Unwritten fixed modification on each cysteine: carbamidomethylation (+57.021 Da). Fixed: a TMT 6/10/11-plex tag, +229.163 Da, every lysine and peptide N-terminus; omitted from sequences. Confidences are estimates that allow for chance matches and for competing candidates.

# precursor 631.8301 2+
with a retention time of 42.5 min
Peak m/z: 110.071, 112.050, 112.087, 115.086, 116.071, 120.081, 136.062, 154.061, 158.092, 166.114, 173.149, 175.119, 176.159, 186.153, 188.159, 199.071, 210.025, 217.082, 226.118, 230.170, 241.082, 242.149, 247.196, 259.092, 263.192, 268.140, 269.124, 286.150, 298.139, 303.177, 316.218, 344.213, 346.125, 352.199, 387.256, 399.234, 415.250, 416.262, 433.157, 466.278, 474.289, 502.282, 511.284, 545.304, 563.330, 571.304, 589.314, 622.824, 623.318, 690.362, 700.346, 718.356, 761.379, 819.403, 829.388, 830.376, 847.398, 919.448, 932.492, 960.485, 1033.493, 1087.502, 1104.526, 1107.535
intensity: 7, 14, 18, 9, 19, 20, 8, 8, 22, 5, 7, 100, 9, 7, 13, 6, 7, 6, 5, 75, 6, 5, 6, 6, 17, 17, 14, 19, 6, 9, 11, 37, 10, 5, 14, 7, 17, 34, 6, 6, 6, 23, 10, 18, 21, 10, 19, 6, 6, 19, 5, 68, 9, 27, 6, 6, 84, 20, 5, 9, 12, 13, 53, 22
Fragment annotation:
y1	175.12
b6	847.40
whole tag	230.17
b5	718.36
b1	344.21
y3	416.26
a6	819.40
b3	502.28
y1-17	158.09
y8	919.45
y2-17	286.15
a5	690.36
b4	589.31
y4	545.30
immonium R-17	112.09
b2	415.25
a2	387.26
a1	316.22
b4-18	571.30
internal-SEE	346.13
b7	960.49
y6	761.38
y2	303.18
y3-17	399.23
internal-EE	259.09
b6-17	830.38
internal-SE	217.08
internal-SSEE	433.16
internal-SE-18	199.07
b6-18	829.39
prec-18^2	622.82
a3	474.29
prec-17^2	623.32
internal-EE-18	241.08
internal-IQ	242.15
b5-18	700.35
a7	932.49
Proposed sequence: NASSEEIQR
How sure: very high
Monoisotopic mass: 1261.6465 Da
Explained intensity: 69%
Bonds covered: 8 of 8
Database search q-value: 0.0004
Protein's organism: Homo sapiens
Order not shown by the fragments: none

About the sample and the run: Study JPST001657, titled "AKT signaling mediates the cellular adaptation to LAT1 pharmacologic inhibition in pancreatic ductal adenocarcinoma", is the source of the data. The sample is from Homo sapiens. The sample: strain: MIA PaCa-2; material: cells. Enzyme: trypsin. Spectra were acquired on Q Exactive.